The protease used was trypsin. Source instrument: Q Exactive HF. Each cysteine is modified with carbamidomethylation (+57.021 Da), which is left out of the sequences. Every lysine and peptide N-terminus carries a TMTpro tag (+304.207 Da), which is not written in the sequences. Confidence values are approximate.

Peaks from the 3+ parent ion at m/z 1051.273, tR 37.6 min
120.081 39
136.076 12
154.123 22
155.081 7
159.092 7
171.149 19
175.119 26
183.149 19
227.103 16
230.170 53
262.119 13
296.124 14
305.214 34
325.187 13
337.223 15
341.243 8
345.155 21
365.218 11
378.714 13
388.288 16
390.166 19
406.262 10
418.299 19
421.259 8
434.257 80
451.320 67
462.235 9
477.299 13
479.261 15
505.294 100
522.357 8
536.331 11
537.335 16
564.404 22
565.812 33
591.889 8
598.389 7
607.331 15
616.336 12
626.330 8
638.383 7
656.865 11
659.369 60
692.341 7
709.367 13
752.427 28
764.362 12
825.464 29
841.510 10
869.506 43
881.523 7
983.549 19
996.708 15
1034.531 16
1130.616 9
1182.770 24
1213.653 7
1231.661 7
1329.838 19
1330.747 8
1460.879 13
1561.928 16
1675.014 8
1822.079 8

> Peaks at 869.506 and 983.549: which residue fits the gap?
Between the peaks lies a gap of 114.043, matching asparagine (N), for which the residue mass is 114.043.

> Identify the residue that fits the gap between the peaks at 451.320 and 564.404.
Gap: 113.084 | Match: leucine or isoleucine (L/I) | Residue mass: 113.084

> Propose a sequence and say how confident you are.
1) EAPGPINFTVFLTMFGEKLK (confidence 99%)

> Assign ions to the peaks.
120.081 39 Imm-F
136.076 12 n/a
154.123 22 n/a
155.081 7 PG internal
159.092 7 n/a
171.149 19 n/a
175.119 26 n/a
183.149 19 n/a
227.103 16 n/a
230.170 53 n/a
262.119 13 NF internal
296.124 14 n/a
305.214 34 tag ion
325.187 13 PIN internal
337.223 15 n/a
341.243 8 n/a
345.155 21 n/a
365.218 11 PGPI internal
378.714 13 n/a
388.288 16 n/a
390.166 19 n/a
406.262 10 a1
418.299 19 n/a
421.259 8 n/a
434.257 80 b1
451.320 67 y1
462.235 9 NFTV internal
477.299 13 a2
479.261 15 PGPIN internal
505.294 100 b2
522.357 8 n/a
536.331 11 n/a
537.335 16 n/a
564.404 22 y2
565.812 33 n/a
591.889 8 y5++
598.389 7 n/a
607.331 15 n/a
616.336 12 n/a
626.330 8 PGPINF internal
638.383 7 n/a
656.865 11 n/a
659.369 60 b4
692.341 7 n/a
709.367 13 n/a
752.427 28 n/a
764.362 12 n/a
825.464 29 n/a
841.510 10 a6
869.506 43 b6
881.523 7 n/a
983.549 19 b7
996.708 15 y3
1034.531 16 n/a
1130.616 9 b8
1182.770 24 y5
1213.653 7 b9-H2O
1231.661 7 b9
1329.838 19 y6
1330.747 8 n/a
1460.879 13 y7
1561.928 16 y8
1675.014 8 y9
1822.079 8 y10

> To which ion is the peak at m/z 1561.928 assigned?
For m/z 1561.928, the assignment is y8: the last 8 residues (TMFGEKLK), charge 1+.

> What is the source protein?
Myosin regulatory light chain 2, ventricular/cardiac muscle isoform (Myl2, P51667), residues 72 to 91; it is shared, with other genes numbering 1.

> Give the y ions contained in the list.
y1, y2, y3, y5, y6, y7, y8, y9 and y10.

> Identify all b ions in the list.
b1, b2, b4, b6, b7, b8 and b9.